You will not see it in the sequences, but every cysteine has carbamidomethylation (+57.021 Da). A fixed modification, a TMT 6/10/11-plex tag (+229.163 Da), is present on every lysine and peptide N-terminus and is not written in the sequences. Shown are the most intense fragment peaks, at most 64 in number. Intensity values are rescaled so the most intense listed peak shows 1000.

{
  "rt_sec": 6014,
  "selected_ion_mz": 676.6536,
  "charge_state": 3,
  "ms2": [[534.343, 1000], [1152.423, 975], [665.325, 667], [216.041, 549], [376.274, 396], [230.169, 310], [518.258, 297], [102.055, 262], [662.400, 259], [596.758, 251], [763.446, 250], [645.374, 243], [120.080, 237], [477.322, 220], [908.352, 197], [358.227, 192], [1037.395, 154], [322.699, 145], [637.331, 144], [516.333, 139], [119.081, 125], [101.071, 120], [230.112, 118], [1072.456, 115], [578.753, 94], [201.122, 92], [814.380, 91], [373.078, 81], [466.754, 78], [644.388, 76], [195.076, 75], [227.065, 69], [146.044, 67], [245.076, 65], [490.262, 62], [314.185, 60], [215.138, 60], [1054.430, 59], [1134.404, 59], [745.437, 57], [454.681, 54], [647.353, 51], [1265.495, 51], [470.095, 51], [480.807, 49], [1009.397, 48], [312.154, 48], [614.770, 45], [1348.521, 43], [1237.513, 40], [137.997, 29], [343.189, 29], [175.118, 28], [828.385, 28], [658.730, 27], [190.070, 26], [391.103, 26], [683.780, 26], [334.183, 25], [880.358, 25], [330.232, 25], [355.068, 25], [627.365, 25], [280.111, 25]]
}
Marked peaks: 534.343 y3; 1152.423 b6; 665.325 b3; 216.041 Y(ph) immonium; 376.274 y1; 230.169 cleaved tag; 518.258 b2; 102.055 E immonium; 662.400 y4; 763.446 y5; 645.374 y4-17; 120.080 F immonium; 477.322 y2; 908.352 b4; 358.227 b1; 1037.395 b5; 322.699 y4-18^2; 637.331 a3; 516.333 y3-18; 101.071 Q immonium; 230.112 int(TQ); 373.078 int(Y(ph)E); 644.388 y4-18; 227.065 int(ED-18); 245.076 int(ED); 490.262 a2; 215.138 int(IT); 1134.404 b6-18; 745.437 y5-18; 1265.495 b7; 1009.397 a5; 1237.513 a7; 391.103 int(FY(ph)); 880.358 a4; 330.232 a1; 355.068 int(Y(ph)E-18)
Possible identities: {"QCFY(ph)EDITQGTK": "99%"}
Modified residues: phosphorylation on Y4 | Elemental formula: C80[13C]8H137N18[15N]2O30PS | Matched intensity: 82% | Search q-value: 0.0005 | Taxon: Mus musculus

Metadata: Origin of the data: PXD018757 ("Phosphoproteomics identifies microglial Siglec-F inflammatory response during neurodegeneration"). Sample from Mus musculus. Conditions of this sample: method: TMT labelled, phosphopeptide enrichment, LC-MS/MS; extract: phosphotyrosine enrichment. Proteolysis: trypsin. Fragmentation technique: HCD.